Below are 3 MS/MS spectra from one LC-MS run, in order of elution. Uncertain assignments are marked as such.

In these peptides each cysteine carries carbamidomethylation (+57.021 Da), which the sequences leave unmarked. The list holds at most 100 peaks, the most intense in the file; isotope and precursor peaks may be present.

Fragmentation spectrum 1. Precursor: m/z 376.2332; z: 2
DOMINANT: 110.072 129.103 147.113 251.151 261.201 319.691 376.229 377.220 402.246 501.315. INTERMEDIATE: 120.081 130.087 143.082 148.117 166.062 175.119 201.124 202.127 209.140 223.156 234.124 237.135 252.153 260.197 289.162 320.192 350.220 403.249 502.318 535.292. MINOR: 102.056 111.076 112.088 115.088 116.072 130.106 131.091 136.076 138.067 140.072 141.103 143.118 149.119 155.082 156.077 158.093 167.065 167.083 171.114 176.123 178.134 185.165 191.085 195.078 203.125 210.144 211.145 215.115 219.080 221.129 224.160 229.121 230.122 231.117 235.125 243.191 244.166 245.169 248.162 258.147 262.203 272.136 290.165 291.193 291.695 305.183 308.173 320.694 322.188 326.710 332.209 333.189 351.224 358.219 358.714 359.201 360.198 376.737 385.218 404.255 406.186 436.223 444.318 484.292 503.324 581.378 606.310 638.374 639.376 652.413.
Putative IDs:
#1 IHVLGGR [low]
#2 LHVLGGR [low]
Mass alone cannot separate the I and L versions.
Observed mass: 750.452 Da
Marked peaks, assuming the first: 110.072 [immonium H], 111.076 [immonium H M+1], 112.088 [immonium R-NH3], 143.118 [internal-LG-CO], 158.093 [y1-NH3+], 171.114 [internal-LG], 175.119 [y1+], 176.123 [y1+ M+1], 209.140 [internal-HV-CO], 210.144 [internal-HV-CO M+1], 215.115 [y2-NH3+], 223.156 [a2+], 224.160 [a2+ M+1], 237.135 [internal-HV], 251.151 [b2+], 252.153 [b2+ M+1], 272.136 [y3-NH3+], 289.162 [y3+], 290.165 [y3+ M+1], 319.691 [y6++], 320.192 [y6++ M+1], 320.694 [y6++ M+2], 332.209 [b3-H2O+], 350.220 [b3+], 351.224 [b3+ M+1], 385.218 [y4-NH3+], 402.246 [y4+], 403.249 [y4+ M+1], 404.255 [y4+ M+2], 484.292 [y5-NH3+], 501.315 [y5+], 502.318 [y5+ M+1], 503.324 [y5+ M+2], 638.374 [y6+], 639.376 [y6+ M+1]

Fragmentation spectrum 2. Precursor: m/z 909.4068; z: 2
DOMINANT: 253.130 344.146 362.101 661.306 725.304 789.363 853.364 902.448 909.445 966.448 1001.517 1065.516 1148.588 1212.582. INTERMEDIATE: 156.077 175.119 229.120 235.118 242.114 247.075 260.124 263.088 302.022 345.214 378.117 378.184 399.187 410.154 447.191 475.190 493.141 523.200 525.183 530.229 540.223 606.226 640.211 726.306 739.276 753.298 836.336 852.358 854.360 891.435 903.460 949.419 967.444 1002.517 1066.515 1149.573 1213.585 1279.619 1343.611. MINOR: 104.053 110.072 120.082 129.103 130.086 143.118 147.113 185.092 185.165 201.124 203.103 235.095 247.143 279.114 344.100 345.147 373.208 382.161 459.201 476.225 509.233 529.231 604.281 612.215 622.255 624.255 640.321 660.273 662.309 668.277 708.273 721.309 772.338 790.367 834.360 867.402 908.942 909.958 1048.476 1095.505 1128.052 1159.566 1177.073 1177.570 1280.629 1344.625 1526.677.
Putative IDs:
#1 IDDMMFVLQGQW(+31.99)M(+15.99)R [fairly high]
Monoisotopic mass: 1816.7946 Da
Precursor error: +2.4 ppm
Share of listed intensity explained: 69%
Bonds covered: 11 of 13
Observed mass: 1816.799 Da
Residues whose order the peaks leave open: I1-D2, W12-M13
Marked peaks: 104.053 [immonium M], 120.082 [immonium F], 175.119 [y1+], 201.124 [a2+], 229.120 [b2+], 235.095 [internal-MM-CO], 247.075 [internal-DM], 247.143 [internal-FV], 263.088 [internal-MM], 279.114 [internal-MF], 344.146 [b3+], 345.147 [b3+ M+1], 362.101 [internal-DDM], 378.117 [internal-DMM], 378.184 [internal-MFV], 410.154 [internal-MMF], 447.191 [a4+], 475.190 [b4+], 476.225 [y3-CH4SO+], 493.141 [internal-DDMM], 523.200 [y3-NH3+], 525.183 [internal-DMMF], 540.223 [y3+], 604.281 [y4-CH4SO+], 606.226 [b5+], 661.306 [y5-CH4SO+], 662.309 [y5-CH4SO+ M+1], 668.277 [y4+], 708.273 [y5-NH3+], 725.304 [y5+], 726.306 [y5+ M+1], 753.298 [b6+], 789.363 [y6-CH4SO+], 790.367 [y6-CH4SO+ M+1], 834.360 [b7-H2O+], 836.336 [y6-NH3+], 852.358 [b7+], 853.364 [y6+], 854.360 [y6+ M+1], 902.448 [y7-CH4SO+], 949.419 [y7-NH3+], 966.448 [y7+], 967.444 [y7+ M+1], 1001.517 [y8-CH4SO+], 1002.517 [y8-CH4SO+ M+1], 1065.516 [y8+], 1066.515 [y8+ M+1], 1148.588 [y9-CH4SO+], 1212.582 [y9+], 1213.585 [y9+ M+1], 1279.619 [y10-CH4SO+], 1280.629 [y10-CH4SO+ M+1]

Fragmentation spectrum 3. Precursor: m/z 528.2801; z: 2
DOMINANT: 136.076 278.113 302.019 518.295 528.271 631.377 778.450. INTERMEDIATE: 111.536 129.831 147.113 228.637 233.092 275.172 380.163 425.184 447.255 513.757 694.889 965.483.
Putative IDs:
#1 YNFLATAGAK [high]
Monoisotopic mass: 1054.5447 Da
Precursor error: +0.9 ppm
Share of listed intensity explained: 65%
Bonds covered: 6 of 9
Observed mass: 1054.546 Da
Peptide ends: one end was not made by the enzyme
Residues whose order the peaks leave open: Y1-N2, T6-A7, G8-A9
Marked peaks: 136.076 [immonium Y], 147.113 [y1+], 275.172 [y3+], 278.113 [b2+], 425.184 [b3+], 447.255 [y5+], 518.295 [y6+], 631.377 [y7+], 778.450 [y8+]

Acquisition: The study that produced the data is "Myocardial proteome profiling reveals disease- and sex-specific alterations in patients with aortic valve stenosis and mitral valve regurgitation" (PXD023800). Material from Homo sapiens was analysed. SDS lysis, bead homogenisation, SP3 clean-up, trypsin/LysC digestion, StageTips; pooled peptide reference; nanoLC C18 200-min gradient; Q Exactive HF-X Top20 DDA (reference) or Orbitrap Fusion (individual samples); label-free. Proteins were subjected to digestion with trypsin. The spectra were recorded with HCD fragmentation.